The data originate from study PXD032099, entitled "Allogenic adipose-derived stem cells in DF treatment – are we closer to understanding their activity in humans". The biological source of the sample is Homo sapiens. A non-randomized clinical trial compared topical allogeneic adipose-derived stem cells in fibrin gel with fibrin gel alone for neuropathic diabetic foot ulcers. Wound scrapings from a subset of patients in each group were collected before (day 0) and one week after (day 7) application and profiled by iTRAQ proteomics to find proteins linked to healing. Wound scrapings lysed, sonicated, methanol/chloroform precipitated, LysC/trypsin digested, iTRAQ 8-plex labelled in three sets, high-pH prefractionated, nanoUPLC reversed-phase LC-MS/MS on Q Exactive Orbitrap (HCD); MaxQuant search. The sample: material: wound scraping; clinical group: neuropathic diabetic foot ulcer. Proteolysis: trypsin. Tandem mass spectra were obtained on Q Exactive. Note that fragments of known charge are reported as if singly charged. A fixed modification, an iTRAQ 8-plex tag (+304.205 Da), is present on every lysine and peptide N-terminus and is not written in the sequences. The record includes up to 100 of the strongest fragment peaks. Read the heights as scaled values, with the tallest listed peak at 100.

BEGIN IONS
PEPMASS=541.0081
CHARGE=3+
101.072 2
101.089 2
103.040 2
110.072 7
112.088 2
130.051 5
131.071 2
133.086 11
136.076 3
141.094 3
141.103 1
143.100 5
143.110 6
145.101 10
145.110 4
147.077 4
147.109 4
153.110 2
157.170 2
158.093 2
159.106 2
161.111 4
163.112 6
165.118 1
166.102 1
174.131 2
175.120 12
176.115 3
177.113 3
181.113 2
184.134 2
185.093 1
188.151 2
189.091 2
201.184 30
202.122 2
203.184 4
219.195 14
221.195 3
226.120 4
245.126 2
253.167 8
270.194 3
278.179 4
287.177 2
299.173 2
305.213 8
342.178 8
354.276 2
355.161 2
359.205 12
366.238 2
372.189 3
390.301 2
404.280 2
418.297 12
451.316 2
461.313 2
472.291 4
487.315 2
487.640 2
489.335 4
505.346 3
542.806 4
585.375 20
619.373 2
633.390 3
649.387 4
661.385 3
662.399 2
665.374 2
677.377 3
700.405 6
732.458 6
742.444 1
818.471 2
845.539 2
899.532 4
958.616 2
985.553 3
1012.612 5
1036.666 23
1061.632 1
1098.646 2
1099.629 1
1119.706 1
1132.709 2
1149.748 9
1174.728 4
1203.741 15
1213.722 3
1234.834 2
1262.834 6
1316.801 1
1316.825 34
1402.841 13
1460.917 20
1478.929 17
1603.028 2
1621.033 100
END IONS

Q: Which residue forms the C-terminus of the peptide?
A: Arginine (R)

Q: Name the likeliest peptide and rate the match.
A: IAKDLLPSR 99%

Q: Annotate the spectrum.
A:
- imm(R-NH3), 112.088
- y1-NH3, 158.093
- y1, 175.120
- y2-NH3, 245.126
- cleaved tag, 305.213
- y3-NH3, 342.178
- y3, 359.205
- a1, 390.301
- b1, 418.297
- y4, 472.291
- b2, 489.335
- y5, 585.375
- int AKD, 619.373
- y6, 700.405
- int AKDL, 732.458
- b4, 1036.666
- y7, 1132.709
- b5, 1149.748
- y8, 1203.741
- a6, 1234.834
- b6, 1262.834
- precursor, 1621.033

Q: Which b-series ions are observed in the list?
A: b1, b2, b4, b5 and b6.

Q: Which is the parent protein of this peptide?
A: Fibrinogen alpha chain (FGA, P02671), residues 208 to 216.